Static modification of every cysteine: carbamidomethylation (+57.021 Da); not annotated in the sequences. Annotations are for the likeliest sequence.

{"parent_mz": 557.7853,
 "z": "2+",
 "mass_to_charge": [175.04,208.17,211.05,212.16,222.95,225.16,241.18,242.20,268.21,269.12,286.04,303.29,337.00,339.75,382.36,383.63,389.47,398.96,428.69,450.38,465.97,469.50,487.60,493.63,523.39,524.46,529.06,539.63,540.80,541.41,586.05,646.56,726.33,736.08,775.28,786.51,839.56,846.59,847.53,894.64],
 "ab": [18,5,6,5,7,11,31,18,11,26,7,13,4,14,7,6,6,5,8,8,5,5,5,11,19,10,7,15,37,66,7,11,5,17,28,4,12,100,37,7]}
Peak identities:
m/z 389.47: y3 +LEK
m/z 646.56: y5 +QE
m/z 775.28: y6 +E
m/z 846.59: y7 +A
m/z 269.12: b2 +[Delta:H(2)C(2)]-EL
m/z 469.50: b4 +AE
m/z 726.33: b6 +QE
m/z 839.56: b7 +L
m/z 241.18: a2
m/z 847.53: y7 isotope
Shortlist:
* [Delta:H(2)C(2)]-ELAEQELEK, probability 80%
Observed mass: 1113.556 Da

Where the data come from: The sample was obtained from Homo sapiens. The study asks how the paralogous pseudokinases NRBP1 and NRBP2 regulate LINE1 retrotransposition. Endogenous NRBP1/2 was immunoprecipitated from MCF-7 cells with an antibody recognising both proteins and compared with a normal rabbit IgG control, in three replicates, to define the interactome. Experimental condition: strain: MCF-7; material: cells; extract: immunoprecipitate, in-gel trypsin digest. For digestion, trypsin was used. Fragment masses are of low resolution, good to about 0.5 m/z.